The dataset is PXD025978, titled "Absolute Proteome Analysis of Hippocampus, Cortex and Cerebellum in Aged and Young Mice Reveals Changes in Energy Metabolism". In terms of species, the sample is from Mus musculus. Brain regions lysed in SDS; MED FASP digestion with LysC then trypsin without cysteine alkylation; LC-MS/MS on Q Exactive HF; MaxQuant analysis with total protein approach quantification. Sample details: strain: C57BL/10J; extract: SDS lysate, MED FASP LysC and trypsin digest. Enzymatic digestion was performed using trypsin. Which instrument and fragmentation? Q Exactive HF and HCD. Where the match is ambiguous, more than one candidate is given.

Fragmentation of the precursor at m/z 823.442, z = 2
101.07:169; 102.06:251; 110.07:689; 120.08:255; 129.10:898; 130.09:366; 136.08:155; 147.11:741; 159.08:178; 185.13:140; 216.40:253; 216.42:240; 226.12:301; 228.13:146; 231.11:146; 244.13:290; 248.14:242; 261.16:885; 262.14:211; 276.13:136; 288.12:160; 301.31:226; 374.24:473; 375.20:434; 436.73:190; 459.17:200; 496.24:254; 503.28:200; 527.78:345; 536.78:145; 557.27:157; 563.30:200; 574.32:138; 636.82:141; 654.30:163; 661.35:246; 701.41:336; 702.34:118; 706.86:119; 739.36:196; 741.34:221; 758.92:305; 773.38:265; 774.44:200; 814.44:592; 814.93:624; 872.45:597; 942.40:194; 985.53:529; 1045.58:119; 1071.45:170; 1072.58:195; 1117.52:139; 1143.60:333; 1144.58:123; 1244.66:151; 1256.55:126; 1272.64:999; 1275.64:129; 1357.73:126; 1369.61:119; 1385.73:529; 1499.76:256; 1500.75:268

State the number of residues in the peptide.
15 residues in total.

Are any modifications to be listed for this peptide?
No, nothing to report.

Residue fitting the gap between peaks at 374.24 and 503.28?
Difference 129.04, in line with glutamate (E) (residue mass 129.04).

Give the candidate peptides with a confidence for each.
EDRSLTAVLSAELNK, probability 0.99

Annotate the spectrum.
102.06	a1
129.10	y1-18
130.09	y1-17
147.11	y1
159.08	int SA
228.13	int LN
244.13	y2-17
261.16	y2
288.12	int SAE
374.24	y3
436.73	b8(2+)
503.28	y4
527.78	b10-18(2+)
536.78	b10(2+)
563.30	b11-18(2+)
574.32	y5
636.82	b12(2+)
661.35	y6
701.41	y13(2+)
702.34	b6
758.92	y14(2+)
773.38	b7
774.44	y7
814.44	p-18(2+)
814.93	p-17(2+)
872.45	b8
985.53	b9
1045.58	y10
1143.60	b11
1272.64	b12
1357.73	a13
1385.73	b13
1499.76	b14

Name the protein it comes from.
Reticulon-4 (Rtn4, Q99P72), residues 958 to 972.

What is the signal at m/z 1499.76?
The ion b14 accounts for m/z 1499.76: the first 14 residues (EDRSLTAVLSAELN), charge 1+.